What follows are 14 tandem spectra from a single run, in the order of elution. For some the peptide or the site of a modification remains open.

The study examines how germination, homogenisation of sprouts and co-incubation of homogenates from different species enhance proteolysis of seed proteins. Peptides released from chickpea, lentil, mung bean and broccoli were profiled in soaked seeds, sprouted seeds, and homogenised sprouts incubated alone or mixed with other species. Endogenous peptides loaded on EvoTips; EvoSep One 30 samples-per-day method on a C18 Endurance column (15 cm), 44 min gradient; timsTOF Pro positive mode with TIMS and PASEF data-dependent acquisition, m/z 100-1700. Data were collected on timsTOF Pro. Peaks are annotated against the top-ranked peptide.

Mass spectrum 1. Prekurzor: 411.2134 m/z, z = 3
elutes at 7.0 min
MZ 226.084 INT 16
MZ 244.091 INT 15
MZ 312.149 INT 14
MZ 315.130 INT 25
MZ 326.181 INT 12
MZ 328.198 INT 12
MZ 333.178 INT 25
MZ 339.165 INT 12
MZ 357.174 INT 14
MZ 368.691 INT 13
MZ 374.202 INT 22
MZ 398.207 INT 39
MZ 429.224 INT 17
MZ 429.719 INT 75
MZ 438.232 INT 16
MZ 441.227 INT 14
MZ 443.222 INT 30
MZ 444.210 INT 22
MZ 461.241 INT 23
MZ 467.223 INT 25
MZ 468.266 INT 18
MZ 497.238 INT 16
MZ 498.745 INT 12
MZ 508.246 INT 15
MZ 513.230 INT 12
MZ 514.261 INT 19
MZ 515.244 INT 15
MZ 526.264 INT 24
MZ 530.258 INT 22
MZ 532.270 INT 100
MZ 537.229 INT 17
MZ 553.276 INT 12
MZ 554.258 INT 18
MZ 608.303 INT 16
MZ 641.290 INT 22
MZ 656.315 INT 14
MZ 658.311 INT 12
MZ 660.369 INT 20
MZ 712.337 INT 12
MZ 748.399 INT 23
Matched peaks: 333.178 is y_3, 461.241 is y_4, 532.270 is y_5, 660.369 is y_6, 374.202 is y_7++, 438.232 is y_8++, 244.091 is b_2, 357.174 is b_3, 443.222 is y_4-H2O, 444.210 is y_4-NH3, 514.261 is y_5-H2O, 515.244 is y_5-NH3, 429.224 is y_8-H2O++, 429.719 is y_8-NH3++, 226.084 is b_2-H2O, 339.165 is b_3-H2O, 467.223 is b_4-H2O, 554.258 is b_5-H2O, 441.227 is b_8-H2O++, 498.745 is b_9-H2O++, 315.130 is AQD internal, 328.198 is KAQ internal
Candidate peptides:
1) QDIQSKAQDAK (confidence 99%)

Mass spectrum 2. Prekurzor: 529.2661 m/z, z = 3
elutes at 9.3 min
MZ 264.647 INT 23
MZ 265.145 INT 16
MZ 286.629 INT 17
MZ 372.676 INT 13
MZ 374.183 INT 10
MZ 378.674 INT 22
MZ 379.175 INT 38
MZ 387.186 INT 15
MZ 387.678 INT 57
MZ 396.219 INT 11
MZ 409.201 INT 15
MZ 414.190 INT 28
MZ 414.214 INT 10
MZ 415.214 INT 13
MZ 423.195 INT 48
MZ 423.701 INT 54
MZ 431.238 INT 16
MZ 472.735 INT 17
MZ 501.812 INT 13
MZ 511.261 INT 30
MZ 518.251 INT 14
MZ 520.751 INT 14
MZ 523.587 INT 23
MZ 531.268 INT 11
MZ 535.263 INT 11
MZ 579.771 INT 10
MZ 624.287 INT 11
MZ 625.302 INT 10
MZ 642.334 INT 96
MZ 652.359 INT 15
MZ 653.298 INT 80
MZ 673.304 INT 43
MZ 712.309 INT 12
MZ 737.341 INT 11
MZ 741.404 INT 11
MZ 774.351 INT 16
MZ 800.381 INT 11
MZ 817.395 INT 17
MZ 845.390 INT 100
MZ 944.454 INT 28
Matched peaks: 431.238 is y_3, 264.647 is y_4++, 642.334 is y_5, 741.404 is y_6, 673.304 is b_5, 774.351 is b_6, 387.678 is b_6++, 845.390 is b_7, 423.195 is b_7++, 944.454 is b_8, 472.735 is b_8++, 414.214 is y_3-NH3, 511.261 is y_4-NH3, 625.302 is y_5-NH3, 378.674 is b_6-H2O++, 414.190 is b_7-H2O++, 520.751 is b_9-H2O++, 817.395 is a_7, 523.587 is p-NH3+++, 387.186 is DTAV internal
Candidate peptides:
1) THRYDTAVNPQQR (confidence 99%)

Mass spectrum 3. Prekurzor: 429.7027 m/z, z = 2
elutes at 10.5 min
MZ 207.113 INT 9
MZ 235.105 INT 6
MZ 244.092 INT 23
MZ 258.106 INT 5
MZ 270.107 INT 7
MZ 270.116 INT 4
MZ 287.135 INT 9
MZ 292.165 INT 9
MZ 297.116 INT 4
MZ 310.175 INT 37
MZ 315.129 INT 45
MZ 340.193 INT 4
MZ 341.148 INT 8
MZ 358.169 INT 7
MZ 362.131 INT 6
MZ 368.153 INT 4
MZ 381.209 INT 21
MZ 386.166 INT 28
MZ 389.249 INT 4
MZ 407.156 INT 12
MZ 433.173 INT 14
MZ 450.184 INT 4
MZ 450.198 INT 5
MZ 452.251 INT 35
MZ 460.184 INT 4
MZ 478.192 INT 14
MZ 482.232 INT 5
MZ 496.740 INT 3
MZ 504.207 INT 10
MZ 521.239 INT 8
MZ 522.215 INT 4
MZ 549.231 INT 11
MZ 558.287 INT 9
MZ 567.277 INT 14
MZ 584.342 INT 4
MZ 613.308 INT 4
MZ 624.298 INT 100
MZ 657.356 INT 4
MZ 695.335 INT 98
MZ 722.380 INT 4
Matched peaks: 310.175 is y_2, 381.209 is y_3, 452.251 is y_4, 567.277 is y_5, 624.298 is y_6, 695.335 is y_7, 235.105 is b_2, 407.156 is b_4, 478.192 is b_5, 549.231 is b_6, 292.165 is y_2-H2O, 460.184 is b_5-H2O, 207.113 is a_2, 450.198 is a_5, 521.239 is a_6, 244.092 is AGD internal, 258.106 is DAA internal, 315.129 is AGDA internal
Candidate peptides:
1) YAGDAAYK (confidence 99%)

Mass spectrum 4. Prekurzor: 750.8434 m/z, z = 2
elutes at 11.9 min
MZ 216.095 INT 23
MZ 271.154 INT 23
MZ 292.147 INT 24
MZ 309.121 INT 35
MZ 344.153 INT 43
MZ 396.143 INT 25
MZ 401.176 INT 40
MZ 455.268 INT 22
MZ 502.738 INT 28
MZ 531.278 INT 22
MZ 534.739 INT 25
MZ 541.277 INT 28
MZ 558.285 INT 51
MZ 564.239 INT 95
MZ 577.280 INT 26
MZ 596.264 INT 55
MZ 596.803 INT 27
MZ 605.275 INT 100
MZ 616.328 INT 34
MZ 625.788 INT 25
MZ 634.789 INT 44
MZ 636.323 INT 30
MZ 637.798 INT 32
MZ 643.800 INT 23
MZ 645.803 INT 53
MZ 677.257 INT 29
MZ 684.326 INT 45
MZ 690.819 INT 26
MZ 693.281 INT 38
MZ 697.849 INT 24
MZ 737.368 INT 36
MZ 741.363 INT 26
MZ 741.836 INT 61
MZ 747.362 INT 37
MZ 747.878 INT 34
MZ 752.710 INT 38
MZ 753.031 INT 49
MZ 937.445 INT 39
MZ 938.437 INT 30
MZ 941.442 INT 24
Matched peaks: 292.147 is y_3, 636.323 is y_6, 737.368 is y_7, 937.445 is y_9, 216.095 is b_2, 344.153 is b_3, 401.176 is b_4, 564.239 is b_5, 693.281 is b_6, 605.275 is b_11++, 634.789 is y_12-NH3++, 596.264 is b_11-H2O++, 645.803 is b_12-H2O++, 741.836 is p-H2O++
Candidate peptides:
1) SQQGYEATKDTVSS (confidence 99%)

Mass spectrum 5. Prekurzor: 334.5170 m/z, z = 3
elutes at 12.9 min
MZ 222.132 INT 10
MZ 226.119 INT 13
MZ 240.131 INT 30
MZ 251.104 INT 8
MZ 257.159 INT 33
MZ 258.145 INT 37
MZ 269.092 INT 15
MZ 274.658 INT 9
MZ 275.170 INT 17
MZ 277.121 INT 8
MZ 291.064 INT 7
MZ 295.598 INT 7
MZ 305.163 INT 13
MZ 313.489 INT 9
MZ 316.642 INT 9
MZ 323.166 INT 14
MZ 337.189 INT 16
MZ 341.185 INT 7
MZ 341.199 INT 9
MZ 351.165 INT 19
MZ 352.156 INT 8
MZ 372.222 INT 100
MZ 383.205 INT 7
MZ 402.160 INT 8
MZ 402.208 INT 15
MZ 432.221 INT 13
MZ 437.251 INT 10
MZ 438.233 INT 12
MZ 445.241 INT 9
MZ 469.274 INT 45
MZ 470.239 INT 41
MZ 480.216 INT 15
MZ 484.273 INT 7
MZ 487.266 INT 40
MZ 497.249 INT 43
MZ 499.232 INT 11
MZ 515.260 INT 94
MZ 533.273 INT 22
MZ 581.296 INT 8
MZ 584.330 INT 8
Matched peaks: 275.170 is y_2, 372.222 is y_3, 469.274 is y_4, 533.273 is b_4, 257.159 is y_2-H2O, 258.145 is y_2-NH3, 515.260 is b_4-H2O, 470.239 is FPPQ internal
Candidate peptides:
1) EQKFPPQK (confidence 75%)
2) anything else (confidence 25%)

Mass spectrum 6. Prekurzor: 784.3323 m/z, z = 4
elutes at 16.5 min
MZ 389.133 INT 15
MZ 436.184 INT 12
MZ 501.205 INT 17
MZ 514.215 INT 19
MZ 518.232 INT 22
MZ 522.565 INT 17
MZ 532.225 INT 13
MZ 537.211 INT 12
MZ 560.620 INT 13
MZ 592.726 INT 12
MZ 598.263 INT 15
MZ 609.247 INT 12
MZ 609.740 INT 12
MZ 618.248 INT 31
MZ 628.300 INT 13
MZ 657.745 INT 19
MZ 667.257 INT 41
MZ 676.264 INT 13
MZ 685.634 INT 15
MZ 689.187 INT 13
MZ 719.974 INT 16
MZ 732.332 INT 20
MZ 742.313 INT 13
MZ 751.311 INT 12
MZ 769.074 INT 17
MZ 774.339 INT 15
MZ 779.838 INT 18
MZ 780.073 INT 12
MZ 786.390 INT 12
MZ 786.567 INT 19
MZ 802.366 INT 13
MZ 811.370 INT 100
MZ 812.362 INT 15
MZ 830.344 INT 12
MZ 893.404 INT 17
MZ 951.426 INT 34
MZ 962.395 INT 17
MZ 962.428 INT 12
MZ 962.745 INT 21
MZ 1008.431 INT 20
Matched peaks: 732.332 is y_16++, 811.370 is y_18++, 962.395 is b_11, 532.225 is b_12++, 618.248 is b_14++, 774.339 is y_17-NH3++, 802.366 is y_18-H2O++, 830.344 is b_9-H2O, 609.247 is b_14-H2O++, 779.838 is p-H2O++++, 780.073 is p-NH3++++, 436.184 is GTYN internal
Candidate peptides:
1) SYGTHTGSGGGTGDDYGTYNTHGGGGGMTGAVGK (confidence 60%)
2) anything else (confidence 40%)

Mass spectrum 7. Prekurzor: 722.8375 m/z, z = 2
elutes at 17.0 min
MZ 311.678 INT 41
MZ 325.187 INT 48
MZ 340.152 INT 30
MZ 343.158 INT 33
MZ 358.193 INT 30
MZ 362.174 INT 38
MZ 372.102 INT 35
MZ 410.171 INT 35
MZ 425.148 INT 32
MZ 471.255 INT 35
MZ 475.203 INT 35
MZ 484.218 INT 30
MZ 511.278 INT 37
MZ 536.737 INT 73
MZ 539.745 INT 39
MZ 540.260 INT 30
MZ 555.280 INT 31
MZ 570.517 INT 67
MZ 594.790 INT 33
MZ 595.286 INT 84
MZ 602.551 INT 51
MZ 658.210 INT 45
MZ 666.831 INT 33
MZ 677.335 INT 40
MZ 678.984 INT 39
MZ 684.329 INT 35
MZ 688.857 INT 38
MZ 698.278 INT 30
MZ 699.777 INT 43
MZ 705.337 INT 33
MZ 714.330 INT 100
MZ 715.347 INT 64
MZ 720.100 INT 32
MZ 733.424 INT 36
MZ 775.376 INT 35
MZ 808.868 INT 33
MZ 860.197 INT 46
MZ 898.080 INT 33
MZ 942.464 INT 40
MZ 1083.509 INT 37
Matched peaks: 340.152 is y_3, 343.158 is b_3, 942.464 is b_9, 594.790 is b_11-H2O++, 595.286 is b_11-NH3++, 714.330 is p-NH3++
Candidate peptides:
1) VDQPRTTGSYTYG (confidence 40%)
2) anything else (confidence 60%)

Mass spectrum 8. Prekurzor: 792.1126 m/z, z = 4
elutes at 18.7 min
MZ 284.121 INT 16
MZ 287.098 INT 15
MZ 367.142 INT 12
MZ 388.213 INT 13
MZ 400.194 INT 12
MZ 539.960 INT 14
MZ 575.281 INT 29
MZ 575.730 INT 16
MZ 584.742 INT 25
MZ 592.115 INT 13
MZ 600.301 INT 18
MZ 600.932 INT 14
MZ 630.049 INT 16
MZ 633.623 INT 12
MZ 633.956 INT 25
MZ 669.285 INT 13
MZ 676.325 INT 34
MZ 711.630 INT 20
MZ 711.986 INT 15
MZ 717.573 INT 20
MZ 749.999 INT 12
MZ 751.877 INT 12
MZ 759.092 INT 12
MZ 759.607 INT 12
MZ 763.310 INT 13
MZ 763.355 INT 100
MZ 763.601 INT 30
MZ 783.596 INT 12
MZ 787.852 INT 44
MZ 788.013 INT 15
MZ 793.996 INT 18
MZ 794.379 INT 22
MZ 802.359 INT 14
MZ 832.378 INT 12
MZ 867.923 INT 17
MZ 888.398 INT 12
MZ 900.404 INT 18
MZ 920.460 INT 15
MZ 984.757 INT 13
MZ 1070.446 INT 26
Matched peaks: 575.281 is y_5, 676.325 is y_6, 763.355 is y_7, 900.404 is y_16++, 633.623 is y_17+++, 284.121 is b_3, 584.742 is b_11++, 787.852 is p-NH3++++, 287.098 is NDG internal, 400.194 is HVY internal, 633.956 is y_17+++ iso1
Candidate peptides:
1) DPADNSHTTTQVVHVYDHNDGVSTGEVRD (confidence 90%)

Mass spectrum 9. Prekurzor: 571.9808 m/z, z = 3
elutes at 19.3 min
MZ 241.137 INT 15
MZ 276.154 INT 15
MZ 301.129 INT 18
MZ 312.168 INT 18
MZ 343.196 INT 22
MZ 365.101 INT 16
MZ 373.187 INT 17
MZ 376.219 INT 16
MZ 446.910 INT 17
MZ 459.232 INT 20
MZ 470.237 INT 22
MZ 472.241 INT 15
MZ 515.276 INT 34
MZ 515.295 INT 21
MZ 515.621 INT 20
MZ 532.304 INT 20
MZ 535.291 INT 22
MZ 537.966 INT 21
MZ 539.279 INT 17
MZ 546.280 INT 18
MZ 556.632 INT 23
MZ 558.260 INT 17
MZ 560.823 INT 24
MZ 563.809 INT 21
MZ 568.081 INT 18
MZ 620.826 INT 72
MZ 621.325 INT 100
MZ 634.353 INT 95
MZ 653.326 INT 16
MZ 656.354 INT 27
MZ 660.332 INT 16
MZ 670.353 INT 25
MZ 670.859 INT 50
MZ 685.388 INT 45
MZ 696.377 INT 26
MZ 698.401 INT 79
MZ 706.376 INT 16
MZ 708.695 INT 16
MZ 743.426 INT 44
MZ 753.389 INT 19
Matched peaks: 276.154 is y_2, 685.388 is y_6, 343.196 is y_6++, 634.353 is y_11++, 698.401 is y_12++, 515.276 is b_9++, 563.809 is b_10++, 620.826 is b_11++, 670.353 is b_12++, 301.129 is b_3-H2O, 470.237 is PRTD internal, 539.279 is PNVVE internal, 621.325 is b_11++ iso1
Candidate peptides:
1) GNFKPRTDLPNVVEK (confidence 99%)

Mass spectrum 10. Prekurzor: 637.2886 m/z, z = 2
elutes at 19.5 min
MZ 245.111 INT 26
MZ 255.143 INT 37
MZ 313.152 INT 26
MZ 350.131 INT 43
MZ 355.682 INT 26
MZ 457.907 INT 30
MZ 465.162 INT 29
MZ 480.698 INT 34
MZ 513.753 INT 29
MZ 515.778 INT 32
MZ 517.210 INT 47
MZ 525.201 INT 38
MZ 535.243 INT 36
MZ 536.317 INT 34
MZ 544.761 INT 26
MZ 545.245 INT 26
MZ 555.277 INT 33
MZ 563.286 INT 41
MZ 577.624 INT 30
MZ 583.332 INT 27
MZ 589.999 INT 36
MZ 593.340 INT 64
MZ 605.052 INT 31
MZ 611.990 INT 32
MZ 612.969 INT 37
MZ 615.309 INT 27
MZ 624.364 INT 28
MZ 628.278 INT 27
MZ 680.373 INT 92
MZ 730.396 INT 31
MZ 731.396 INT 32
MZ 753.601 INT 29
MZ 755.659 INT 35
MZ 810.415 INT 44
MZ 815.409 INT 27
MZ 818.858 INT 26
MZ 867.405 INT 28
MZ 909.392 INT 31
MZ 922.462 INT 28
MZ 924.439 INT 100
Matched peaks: 255.143 is y_2, 536.317 is y_5, 593.340 is y_6, 680.373 is y_7, 924.439 is y_9, 350.131 is b_3, 465.162 is b_4, 535.243 is y_10-H2O++, 628.278 is p-H2O++, 313.152 is SGPA internal
Candidate peptides:
1) GEYDESGPAIVH (confidence 99%)

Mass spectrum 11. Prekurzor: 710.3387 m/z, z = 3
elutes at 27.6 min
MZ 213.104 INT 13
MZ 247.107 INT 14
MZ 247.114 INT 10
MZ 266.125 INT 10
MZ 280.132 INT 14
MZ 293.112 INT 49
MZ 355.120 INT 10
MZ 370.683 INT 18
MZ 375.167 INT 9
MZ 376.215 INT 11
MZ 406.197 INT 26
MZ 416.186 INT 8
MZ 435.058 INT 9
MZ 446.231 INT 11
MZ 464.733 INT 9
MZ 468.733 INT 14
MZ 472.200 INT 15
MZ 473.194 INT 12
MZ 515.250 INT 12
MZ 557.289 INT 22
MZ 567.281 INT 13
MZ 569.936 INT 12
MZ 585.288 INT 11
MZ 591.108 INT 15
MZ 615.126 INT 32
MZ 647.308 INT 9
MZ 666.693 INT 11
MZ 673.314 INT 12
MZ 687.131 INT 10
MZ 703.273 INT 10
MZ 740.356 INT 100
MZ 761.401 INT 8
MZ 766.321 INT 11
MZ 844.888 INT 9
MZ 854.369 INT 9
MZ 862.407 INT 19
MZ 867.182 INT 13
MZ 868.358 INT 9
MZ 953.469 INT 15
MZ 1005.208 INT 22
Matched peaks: 376.215 is y_3, 740.356 is y_6, 370.683 is y_6++, 953.469 is y_8, 862.407 is y_16++, 293.112 is b_2, 406.197 is b_3, 673.314 is b_6-H2O, 472.200 is PTSEG internal, 585.288 is PTSEGI internal
Candidate peptides:
1) EYIPTSEGIGENVSNYTQK (confidence 90%)

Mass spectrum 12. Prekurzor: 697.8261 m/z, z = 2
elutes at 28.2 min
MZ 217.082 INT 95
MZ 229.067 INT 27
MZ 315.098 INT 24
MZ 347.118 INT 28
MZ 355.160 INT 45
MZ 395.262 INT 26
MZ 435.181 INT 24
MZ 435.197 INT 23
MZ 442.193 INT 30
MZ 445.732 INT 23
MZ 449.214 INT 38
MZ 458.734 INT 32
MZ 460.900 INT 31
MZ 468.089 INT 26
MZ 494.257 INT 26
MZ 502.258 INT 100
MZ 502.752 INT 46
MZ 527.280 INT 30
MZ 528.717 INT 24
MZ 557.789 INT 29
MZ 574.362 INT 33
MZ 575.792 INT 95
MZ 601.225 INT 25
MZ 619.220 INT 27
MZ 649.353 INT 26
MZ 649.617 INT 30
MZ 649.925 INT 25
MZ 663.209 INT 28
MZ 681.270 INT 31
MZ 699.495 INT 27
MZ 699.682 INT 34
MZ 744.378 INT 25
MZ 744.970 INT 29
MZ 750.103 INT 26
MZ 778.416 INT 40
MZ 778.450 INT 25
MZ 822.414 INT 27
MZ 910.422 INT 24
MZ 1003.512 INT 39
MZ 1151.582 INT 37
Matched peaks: 649.353 is y_5, 1003.512 is y_8, 502.258 is y_8++, 575.792 is y_9++, 217.082 is a_2, 355.160 is PEQ internal
Candidate peptides:
1) DEFPEQEPIKY (confidence 75%)
2) anything else (confidence 25%)

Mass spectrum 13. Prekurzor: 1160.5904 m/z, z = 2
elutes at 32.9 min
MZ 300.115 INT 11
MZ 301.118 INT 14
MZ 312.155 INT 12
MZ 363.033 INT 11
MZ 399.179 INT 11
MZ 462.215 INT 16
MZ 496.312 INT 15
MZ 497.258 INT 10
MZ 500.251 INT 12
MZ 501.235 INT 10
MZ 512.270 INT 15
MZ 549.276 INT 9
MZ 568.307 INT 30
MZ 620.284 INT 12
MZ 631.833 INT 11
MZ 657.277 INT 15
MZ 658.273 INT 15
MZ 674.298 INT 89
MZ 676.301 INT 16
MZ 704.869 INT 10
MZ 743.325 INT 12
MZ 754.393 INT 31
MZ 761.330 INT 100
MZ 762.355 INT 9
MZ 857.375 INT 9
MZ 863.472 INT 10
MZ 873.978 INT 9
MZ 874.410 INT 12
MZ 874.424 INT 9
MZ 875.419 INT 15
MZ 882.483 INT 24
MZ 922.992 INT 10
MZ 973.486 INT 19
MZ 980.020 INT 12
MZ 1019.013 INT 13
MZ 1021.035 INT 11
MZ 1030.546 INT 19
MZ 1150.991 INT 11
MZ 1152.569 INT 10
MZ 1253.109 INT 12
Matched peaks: 462.215 is y_4, 674.298 is y_6, 761.330 is y_7, 874.410 is y_8, 973.486 is y_9, 568.307 is b_6, 754.393 is b_7, 882.483 is b_8, 657.277 is y_6-NH3, 743.325 is y_7-H2O, 857.375 is y_8-NH3, 1152.569 is y_11-NH3, 863.472 is b_17-H2O++, 1021.035 is b_20-H2O++, 312.155 is DPV internal, 496.312 is PVVIS internal
Candidate peptides:
1) IATPANWKPGDPVVISPDVTNE (confidence 90%)

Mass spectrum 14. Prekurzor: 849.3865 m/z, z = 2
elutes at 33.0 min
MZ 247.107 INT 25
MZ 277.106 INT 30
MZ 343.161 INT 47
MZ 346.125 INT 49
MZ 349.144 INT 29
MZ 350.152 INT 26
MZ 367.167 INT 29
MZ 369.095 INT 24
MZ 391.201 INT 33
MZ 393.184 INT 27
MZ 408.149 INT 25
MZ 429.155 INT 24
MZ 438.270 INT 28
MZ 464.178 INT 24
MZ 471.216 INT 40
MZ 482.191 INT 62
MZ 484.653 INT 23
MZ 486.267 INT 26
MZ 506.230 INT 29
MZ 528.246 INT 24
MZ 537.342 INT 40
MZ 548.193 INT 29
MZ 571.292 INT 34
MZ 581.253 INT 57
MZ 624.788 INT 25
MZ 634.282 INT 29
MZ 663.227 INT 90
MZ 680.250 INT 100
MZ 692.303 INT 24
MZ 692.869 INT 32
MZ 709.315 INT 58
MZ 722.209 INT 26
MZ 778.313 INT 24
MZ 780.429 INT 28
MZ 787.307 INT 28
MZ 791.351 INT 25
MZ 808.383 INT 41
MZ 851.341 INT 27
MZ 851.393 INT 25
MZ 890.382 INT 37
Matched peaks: 367.167 is y_3, 482.191 is y_4, 581.253 is y_5, 709.315 is y_6, 808.383 is y_7, 346.125 is b_3, 680.250 is b_6, 890.382 is b_8, 464.178 is y_4-H2O, 791.351 is y_7-NH3, 548.193 is b_5-H2O, 663.227 is b_6-NH3, 343.161 is QVD internal, 438.270 is PIVQ internal, 471.216 is QVDQ internal, 537.342 is PIVQV internal
Candidate peptides:
1) TDEYGNPIVQVDQYG (confidence 99%)